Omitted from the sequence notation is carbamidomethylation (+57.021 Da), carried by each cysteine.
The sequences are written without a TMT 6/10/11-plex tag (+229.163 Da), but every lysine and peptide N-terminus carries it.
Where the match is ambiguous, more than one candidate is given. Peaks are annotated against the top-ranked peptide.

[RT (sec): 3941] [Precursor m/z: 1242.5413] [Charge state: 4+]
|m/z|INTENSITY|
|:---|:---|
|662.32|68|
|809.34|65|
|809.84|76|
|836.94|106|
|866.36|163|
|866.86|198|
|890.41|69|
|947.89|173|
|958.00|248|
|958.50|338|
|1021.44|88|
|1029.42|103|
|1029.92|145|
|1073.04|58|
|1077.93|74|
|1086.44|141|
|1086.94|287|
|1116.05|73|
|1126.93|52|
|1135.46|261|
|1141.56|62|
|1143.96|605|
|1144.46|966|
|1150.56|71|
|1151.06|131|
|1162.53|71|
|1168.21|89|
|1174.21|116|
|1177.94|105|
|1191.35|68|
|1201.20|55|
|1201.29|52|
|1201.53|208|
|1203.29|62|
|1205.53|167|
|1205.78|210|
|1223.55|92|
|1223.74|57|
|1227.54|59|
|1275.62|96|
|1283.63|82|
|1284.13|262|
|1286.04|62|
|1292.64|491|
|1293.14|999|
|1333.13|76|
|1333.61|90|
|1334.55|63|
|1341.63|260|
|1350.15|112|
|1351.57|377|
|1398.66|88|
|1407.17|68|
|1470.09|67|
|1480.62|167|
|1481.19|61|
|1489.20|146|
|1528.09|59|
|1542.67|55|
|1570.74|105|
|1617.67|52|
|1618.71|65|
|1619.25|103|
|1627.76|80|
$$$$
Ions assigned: y12++ 836.94; y14++ +LE 958.00; y17++ +SND 1116.05; y21++ 1341.63; y22++ +N 1398.66; b4 662.32; b6 +NN 890.41; b7 +M 1021.44; b10 +NTD 1351.57; b12 +EH 1617.67; b12++ 809.34; b13++ +N 866.36; b14++ +Y 947.89; b15++ +Y 1029.42; b16++ +N 1086.44; y18-H3PO4++ 1150.56; y21-H3PO4++ 1292.64; b10-NH3 1334.55; b16-NH3++ 1077.93; b12++ M+1 809.84; b13++ M+1 866.86; y14++ M+1 958.50; b15++ M+1 1029.92; b16++ M+1 1086.94; y18-H3PO4++ M+1 1151.06; y21-H3PO4++ M+1 1293.14
Candidates, best first:
1. DSTENNMNTDEHNYYNNGNIS[+79.9663]SNDLENNIQTNNRNNNK (75%)
2. DSTENNMNTDEHNYYNNGNISS[+79.9663]NDLENNIQTNNRNNNK (15%)
From protein: Novel putative transporter 1, putative (PF3D7_0104800, Q8I291)
Species: Plasmodium falciparum

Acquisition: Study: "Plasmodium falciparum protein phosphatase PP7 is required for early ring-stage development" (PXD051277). Species: Plasmodium falciparum 3D7. Peptides were produced with trypsin as the protease. Fragmentation by CID; spectra measured on Orbitrap Eclipse.